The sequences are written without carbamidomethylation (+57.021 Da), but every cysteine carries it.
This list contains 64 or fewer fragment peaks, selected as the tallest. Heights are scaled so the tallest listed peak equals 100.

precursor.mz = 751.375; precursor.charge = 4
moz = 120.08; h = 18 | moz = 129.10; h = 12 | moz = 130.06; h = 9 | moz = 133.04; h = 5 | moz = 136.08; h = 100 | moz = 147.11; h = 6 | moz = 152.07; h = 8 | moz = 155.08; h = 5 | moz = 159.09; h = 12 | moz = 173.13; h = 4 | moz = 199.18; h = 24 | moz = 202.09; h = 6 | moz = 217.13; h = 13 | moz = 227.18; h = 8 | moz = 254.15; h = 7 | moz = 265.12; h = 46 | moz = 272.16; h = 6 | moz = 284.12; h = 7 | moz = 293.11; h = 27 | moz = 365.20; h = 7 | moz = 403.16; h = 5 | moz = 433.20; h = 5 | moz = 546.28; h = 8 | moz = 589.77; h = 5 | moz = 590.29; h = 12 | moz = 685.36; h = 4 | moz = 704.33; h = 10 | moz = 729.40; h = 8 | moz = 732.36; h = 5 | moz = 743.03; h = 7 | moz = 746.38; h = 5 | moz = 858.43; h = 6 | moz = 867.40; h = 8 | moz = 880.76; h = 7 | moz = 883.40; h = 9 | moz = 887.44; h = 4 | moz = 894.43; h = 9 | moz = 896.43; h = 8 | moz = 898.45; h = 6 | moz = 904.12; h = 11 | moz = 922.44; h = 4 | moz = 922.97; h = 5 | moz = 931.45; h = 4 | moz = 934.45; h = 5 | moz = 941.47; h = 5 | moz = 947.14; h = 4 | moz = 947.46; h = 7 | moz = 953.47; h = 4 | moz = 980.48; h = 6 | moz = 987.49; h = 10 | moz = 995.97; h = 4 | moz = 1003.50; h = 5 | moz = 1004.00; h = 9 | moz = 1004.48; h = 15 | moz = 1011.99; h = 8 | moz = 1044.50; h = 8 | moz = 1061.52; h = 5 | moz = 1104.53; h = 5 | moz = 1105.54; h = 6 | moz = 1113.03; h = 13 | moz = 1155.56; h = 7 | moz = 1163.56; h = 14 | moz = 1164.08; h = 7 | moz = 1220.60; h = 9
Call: unknown
Measured neutral mass: 3001.471 Da

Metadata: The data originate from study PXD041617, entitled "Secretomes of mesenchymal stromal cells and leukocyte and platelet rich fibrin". Source species: Homo sapiens. Recorded for this sample: material: L-PRF conditioned medium; extract: conditioned medium, 3 kDa ultrafiltration. Enzyme used for proteolysis: trypsin. The peptide ions were fragmented by HCD; the mass spectrometer was LTQ Orbitrap Elite.